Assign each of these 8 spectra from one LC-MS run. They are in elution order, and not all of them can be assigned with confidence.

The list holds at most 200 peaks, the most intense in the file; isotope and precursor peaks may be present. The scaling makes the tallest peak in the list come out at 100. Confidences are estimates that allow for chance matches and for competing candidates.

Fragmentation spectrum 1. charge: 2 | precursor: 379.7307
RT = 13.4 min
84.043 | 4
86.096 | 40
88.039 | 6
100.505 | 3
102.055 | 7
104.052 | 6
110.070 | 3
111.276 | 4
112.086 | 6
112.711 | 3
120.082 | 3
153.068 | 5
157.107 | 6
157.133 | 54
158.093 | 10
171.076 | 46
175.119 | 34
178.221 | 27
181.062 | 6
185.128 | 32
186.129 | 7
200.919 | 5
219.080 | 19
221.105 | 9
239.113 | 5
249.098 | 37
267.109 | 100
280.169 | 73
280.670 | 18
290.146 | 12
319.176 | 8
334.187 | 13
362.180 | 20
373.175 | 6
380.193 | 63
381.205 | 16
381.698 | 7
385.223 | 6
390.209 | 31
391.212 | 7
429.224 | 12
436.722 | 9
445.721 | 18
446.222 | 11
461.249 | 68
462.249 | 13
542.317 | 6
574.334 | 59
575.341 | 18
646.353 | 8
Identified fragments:
86.096 → imm L/I
112.086 → imm R-NH3
157.107 → y1-H2O
157.133 → a2
158.093 → y1-NH3
175.119 → y1
185.128 → b2
319.176 → y3
390.209 → y4
391.212 → y4 isotope
461.249 → y5
462.249 → y5 isotope
574.334 → y6
575.341 → y6 isotope
Candidates, best first:
1. ALLAASGR (85%)

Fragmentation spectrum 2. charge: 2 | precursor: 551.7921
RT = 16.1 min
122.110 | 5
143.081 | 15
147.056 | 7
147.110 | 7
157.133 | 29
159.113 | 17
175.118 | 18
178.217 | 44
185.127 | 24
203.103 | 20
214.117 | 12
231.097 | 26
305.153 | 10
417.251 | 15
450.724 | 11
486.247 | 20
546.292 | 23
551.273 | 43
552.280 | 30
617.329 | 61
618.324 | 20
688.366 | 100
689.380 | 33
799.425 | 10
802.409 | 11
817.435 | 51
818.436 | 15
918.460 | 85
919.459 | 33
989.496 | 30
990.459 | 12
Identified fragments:
157.133 → a2
175.118 → y1
185.127 → b2
417.251 → y3
450.724 → y8-H2O(2+)
486.247 → y9-H2O(2+)
546.292 → y4
799.425 → b8
918.460 → y8
919.459 → y8 isotope
989.496 → y9
Candidates, best first:
1. LAAEATEIER (90%)

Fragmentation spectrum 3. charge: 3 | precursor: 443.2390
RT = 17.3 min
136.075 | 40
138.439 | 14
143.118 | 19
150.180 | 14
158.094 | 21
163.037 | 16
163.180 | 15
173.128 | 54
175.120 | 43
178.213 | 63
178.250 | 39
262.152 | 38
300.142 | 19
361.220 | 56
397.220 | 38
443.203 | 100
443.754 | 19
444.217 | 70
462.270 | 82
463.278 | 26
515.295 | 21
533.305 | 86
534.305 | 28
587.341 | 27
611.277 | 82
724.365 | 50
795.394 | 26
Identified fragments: no ion series assigned
Candidates, best first: no reliable match

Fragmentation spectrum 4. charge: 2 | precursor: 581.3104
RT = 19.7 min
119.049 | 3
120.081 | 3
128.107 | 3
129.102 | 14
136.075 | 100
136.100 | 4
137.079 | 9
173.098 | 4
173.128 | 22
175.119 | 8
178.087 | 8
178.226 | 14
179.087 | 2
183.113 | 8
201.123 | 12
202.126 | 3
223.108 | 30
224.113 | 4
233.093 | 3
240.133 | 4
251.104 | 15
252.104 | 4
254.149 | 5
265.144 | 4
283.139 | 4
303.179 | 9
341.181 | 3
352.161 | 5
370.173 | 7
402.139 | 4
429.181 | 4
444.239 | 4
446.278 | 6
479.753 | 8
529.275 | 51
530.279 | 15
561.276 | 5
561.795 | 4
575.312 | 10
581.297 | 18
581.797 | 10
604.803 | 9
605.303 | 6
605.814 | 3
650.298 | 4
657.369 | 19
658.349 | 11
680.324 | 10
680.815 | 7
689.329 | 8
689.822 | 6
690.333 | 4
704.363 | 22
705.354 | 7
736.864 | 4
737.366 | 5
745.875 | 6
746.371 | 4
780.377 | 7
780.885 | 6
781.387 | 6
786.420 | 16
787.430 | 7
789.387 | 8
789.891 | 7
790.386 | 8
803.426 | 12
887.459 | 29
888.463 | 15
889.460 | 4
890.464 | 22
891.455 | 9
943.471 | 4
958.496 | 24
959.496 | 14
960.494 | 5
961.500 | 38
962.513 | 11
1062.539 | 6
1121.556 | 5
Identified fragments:
173.128 → a2
175.119 → y1
183.113 → b2-H2O
201.123 → b2
202.126 → b2 isotope
254.149 → b3-H2O
341.181 → b4-H2O
446.278 → y4
575.312 → y5
704.363 → y6
803.426 → y7
890.464 → y8
943.471 → y9-H2O
961.500 → y9
1062.539 → y10
Candidates, best first:
1. VTASVEESLAR (99%)

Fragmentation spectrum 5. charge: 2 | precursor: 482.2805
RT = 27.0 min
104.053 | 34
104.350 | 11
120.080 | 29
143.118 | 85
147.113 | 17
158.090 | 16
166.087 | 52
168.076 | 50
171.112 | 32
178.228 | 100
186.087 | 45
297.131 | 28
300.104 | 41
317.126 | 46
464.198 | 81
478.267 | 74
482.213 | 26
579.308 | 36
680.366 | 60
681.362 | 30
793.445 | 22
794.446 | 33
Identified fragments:
143.118 → a2
147.113 → y1
171.112 → b2
478.267 → y4
579.308 → y5
680.366 → y6
793.445 → y7
Candidates, best first:
1. GLLTTPAYK (95%)

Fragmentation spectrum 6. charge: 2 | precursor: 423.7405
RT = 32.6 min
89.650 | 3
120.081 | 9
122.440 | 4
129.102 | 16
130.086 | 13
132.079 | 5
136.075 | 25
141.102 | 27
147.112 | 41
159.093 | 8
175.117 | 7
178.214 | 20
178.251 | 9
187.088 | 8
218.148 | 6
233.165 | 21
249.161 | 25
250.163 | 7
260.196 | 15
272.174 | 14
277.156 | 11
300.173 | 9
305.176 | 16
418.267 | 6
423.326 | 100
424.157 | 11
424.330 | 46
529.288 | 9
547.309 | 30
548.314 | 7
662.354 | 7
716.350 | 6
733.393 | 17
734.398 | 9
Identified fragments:
129.102 → y1-H2O
130.086 → y1-NH3
147.112 → y1
159.093 → imm W
218.148 → y2
272.174 → a2
300.173 → b2
305.176 → y3
418.267 → y4
529.288 → y5-H2O
547.309 → y5
548.314 → y5 isotope
716.350 → y6-NH3
733.393 → y6
734.398 → y6 isotope
Candidates, best first:
1. LWELSAK (98%)

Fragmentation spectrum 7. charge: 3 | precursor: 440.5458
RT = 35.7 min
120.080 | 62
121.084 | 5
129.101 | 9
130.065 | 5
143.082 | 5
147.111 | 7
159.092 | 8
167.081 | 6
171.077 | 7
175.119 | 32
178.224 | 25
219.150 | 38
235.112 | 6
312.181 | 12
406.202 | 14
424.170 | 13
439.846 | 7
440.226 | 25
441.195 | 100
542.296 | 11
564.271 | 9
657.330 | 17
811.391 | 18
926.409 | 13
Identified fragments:
120.080 → imm F
121.084 → imm F isotope
175.119 → y1
219.150 → a2
312.181 → y2
406.202 → y7(2+)
542.296 → y4
657.330 → y5
811.391 → y7
926.409 → y8
Candidates, best first:
1. FVFDGPDMVHR (85%)

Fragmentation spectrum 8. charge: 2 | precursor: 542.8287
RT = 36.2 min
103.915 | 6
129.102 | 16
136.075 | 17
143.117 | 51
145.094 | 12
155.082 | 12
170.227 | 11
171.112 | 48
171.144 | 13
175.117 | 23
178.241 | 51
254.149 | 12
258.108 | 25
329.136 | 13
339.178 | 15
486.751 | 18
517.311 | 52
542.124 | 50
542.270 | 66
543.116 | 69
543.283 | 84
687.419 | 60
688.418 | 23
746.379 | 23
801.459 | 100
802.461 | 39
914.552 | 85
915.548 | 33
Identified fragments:
143.117 → a2
171.112 → b2
175.117 → y1
517.311 → y4
687.419 → y6
688.418 → y6 isotope
801.459 → y7
802.461 → y7 isotope
914.552 → y8
915.548 → y8 isotope
Candidates, best first:
1. AVLNGLTQLR (95%)

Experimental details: Organism of origin: Pyropia haitanensis. Recorded for this sample: material: thalli; treatment: hydrated (control). The enzyme used for digestion was trypsin. Fragmentation by HCD; spectra measured on Orbitrap Fusion Lumos.